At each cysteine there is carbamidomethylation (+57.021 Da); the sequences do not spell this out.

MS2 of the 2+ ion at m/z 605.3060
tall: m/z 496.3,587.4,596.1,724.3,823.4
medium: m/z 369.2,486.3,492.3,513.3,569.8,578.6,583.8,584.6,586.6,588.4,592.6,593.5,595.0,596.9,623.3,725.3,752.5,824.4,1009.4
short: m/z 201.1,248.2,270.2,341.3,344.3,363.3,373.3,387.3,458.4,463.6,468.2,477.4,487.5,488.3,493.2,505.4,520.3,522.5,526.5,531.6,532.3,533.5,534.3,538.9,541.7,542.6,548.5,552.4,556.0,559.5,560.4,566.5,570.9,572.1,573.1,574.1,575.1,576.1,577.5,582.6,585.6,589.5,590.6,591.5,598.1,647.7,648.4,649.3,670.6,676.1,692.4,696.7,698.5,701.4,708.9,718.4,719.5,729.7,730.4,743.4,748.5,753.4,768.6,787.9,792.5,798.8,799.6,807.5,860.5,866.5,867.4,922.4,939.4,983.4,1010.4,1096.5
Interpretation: ISSVVTMEDTK [99%]
PTMs: none
Elemental formula: C50H88N12O20S
Theoretical neutral mass: 1208.5959 Da
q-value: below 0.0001
Residues the ladder does not order: T10-K11
Marked peaks: 596.1 -> parent-H2O(2+) | 587.4 -> b6 | 724.3 -> y6 | 823.4 -> y7 | 492.3 -> y4 | 1009.4 -> y9 | 824.4 -> y7 iso1 | 588.4 -> b6 iso1 | 725.3 -> y6 iso1 | 623.3 -> y5 | 369.2 -> b4-H2O | 486.3 -> b5 | 1010.4 -> y9 iso1 | 468.2 -> b5-H2O | 387.3 -> b4 | 458.4 -> a5 | 922.4 -> y8 | 1096.5 -> y10 | 718.4 -> b7 | 493.2 -> y4 iso1 | 270.2 -> b3-H2O | 201.1 -> b2 | 363.3 -> y3 | 248.2 -> y2

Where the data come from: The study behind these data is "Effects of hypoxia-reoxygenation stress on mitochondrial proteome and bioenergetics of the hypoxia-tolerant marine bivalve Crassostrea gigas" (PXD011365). The biological material was derived from Magallana gigas. Recorded for this sample: material: gill mitochondria; extract: phosphoprotein-enriched mitochondrial proteins. Protease for the digest: trypsin. Fragment tolerance: 0.5 m/z.